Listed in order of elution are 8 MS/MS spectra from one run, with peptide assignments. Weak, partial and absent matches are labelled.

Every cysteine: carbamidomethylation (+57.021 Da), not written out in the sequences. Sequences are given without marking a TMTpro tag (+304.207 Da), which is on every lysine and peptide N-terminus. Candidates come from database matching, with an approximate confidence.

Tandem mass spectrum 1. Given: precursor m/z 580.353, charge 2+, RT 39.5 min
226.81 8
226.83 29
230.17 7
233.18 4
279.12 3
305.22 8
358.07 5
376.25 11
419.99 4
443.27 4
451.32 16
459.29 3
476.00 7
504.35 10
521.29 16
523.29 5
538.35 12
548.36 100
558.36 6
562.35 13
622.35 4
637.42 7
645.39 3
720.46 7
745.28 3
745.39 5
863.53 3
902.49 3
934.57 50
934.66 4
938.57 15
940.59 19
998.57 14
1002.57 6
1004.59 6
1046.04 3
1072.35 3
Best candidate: no confident match

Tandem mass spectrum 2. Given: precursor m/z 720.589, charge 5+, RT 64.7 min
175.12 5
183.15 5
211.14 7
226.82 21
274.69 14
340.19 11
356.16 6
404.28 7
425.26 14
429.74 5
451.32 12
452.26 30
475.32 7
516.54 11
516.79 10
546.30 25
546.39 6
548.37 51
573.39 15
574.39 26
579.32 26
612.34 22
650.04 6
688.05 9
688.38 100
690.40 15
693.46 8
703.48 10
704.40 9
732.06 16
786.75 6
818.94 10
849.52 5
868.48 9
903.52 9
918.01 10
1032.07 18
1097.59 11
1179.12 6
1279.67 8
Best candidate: none found

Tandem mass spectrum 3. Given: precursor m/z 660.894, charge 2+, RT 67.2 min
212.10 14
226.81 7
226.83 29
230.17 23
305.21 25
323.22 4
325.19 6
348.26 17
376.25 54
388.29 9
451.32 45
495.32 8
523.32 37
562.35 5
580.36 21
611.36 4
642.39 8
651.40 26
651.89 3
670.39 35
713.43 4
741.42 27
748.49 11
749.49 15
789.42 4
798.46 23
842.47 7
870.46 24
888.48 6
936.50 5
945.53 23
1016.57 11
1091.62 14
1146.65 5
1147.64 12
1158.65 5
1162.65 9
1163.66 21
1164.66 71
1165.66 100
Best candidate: none found

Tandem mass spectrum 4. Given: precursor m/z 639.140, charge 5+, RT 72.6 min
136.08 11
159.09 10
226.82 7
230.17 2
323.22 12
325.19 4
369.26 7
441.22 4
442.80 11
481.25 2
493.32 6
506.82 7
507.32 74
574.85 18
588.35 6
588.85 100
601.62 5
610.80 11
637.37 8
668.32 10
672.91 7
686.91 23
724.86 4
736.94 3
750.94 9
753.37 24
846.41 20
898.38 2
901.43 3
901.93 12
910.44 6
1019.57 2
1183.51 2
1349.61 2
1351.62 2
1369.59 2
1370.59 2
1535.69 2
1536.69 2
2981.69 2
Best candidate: not identified

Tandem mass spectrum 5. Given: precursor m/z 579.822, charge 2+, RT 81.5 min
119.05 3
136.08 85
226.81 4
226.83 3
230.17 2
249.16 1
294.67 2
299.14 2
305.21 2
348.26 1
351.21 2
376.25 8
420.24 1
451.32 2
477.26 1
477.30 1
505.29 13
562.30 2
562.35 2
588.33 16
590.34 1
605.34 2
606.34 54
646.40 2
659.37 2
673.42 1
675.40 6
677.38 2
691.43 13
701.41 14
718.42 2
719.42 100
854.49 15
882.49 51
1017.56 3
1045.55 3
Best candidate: unknown

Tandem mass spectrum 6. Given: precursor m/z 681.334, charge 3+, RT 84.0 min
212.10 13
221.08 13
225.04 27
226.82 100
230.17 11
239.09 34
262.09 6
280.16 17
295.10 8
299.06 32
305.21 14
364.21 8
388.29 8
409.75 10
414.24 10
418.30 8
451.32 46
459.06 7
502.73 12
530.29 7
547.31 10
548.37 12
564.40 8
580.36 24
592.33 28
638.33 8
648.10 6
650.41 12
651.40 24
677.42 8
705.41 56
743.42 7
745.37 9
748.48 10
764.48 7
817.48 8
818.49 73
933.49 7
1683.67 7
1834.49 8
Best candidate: no peptide assigned

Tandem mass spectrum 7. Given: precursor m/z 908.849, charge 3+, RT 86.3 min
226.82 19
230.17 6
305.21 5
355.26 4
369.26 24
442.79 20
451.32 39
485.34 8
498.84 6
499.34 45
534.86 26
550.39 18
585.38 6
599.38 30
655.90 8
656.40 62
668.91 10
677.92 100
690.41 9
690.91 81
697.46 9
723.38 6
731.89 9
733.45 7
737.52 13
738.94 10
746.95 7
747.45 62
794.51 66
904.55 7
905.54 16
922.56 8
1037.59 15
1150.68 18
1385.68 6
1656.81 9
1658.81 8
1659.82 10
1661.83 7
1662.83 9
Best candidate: unassigned

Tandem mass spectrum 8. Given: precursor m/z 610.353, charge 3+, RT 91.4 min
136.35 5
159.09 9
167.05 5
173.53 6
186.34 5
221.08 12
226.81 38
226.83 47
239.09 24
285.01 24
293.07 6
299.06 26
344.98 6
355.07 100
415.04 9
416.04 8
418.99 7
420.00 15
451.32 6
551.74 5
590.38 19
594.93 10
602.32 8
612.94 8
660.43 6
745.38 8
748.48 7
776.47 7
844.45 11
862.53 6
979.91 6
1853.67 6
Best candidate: not identified

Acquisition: Origin (species): Bdellovibrio bacteriovorus HD100. Sample conditions: strain: HD100 and K-12 MG1655; material: cell pellet; genotype: wild type; medium: Ca/HEPES buffer. Protein cleavage by trypsin. Instrument for these spectra: Orbitrap Fusion Lumos.